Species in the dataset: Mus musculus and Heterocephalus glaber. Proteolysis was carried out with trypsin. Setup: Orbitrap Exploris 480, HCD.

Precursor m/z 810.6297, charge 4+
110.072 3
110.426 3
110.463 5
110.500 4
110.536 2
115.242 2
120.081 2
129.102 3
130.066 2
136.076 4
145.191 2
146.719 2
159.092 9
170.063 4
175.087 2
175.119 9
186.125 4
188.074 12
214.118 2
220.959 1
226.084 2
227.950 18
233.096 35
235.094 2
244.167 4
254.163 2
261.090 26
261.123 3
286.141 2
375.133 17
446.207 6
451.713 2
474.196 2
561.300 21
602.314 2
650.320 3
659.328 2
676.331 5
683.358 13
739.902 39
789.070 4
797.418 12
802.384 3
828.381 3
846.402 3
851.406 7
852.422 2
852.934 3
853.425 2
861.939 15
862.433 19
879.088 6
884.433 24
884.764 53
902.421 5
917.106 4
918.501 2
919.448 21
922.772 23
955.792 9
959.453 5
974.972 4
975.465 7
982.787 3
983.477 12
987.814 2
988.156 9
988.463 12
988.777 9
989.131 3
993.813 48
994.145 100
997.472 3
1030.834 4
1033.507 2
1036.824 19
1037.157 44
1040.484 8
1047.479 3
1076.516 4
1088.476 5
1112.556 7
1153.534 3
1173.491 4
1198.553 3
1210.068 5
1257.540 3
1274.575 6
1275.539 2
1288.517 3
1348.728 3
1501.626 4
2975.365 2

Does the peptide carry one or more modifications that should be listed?
Negative.

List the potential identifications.
#1 MENVDVRDEWQDEDLPRPLPEDTGVER | 99%

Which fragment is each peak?
y1 175.119, y5 561.300, y6 676.331, y8 902.421, y8 2+ 451.713, y10 1112.556, y12 2+ 683.358, y13 2+ 739.902, y14 2+ 797.418, y15 2+ 861.939, y16 2+ 919.448, y17 2+ 983.477, y18 2+ 1076.516, y20 2+ 1198.553, y21 3+ 851.406, y22 3+ 884.433, y23 3+ 922.772, y24 3+ 955.792, y25 3+ 993.813, y26 3+ 1036.824, b2 261.090, b3 375.133, b4 474.196, b9 1088.476, y15-H2O 2+ 852.934, y15-NH3 2+ 853.425, y17-NH3 2+ 974.972, a2 233.096, a4 446.207, int NV-CO 186.125, int NV 214.118, int PR 254.163, int GVE 286.141, imm. W 159.092, y15 2+ M+1 862.433, y22 3+ M+1 884.764, y25 3+ M+1 994.145, y26 3+ M+1 1037.157

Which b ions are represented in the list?
b2, b3, b4 and b9.

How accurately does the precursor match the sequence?
The error is +1.9 ppm, given a calculated m/z of 810.6282.